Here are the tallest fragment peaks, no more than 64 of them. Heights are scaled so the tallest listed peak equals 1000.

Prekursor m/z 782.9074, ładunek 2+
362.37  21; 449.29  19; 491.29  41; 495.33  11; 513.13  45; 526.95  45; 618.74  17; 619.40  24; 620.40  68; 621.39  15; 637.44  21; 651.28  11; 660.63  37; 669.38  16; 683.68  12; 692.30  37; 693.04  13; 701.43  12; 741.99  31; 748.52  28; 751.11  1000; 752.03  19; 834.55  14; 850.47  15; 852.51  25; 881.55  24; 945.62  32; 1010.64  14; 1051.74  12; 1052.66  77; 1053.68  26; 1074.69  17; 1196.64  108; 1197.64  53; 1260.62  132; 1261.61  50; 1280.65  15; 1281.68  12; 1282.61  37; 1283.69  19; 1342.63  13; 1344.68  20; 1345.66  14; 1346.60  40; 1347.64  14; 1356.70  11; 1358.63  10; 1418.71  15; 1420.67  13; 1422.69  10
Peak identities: 513.13 [y4] | 945.62 [y5 +K(itraq8)] | 362.37 [b1 +(itraq8)-G] | 491.29 [b2 +E] | 620.40 [b3 +E] | 1052.66 [b4 +K(itraq8)] | 526.95 [b4++] | 621.39 [b3 isotope] | 1053.68 [b4 isotope]
Possible sequences:
#1 (itraq8)-GEEK(itraq8)PSM(ox)Y (probable)
Mods: an iTRAQ 8-plex tag on the N-terminus, an iTRAQ 8-plex tag on K4 and oxidation on M7
Precursor error: -3.9 ppm
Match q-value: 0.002
Measured neutral mass: 1563.800 Da
Stretches of unproven order: P5-Y8

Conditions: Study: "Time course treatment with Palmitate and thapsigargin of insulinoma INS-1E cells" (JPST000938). Sample from Rattus rattus. Cleavage enzyme: trypsin. Setup: LTQ Orbitrap Velos, CID. The fragment scans are low resolution (about ±0.5 m/z).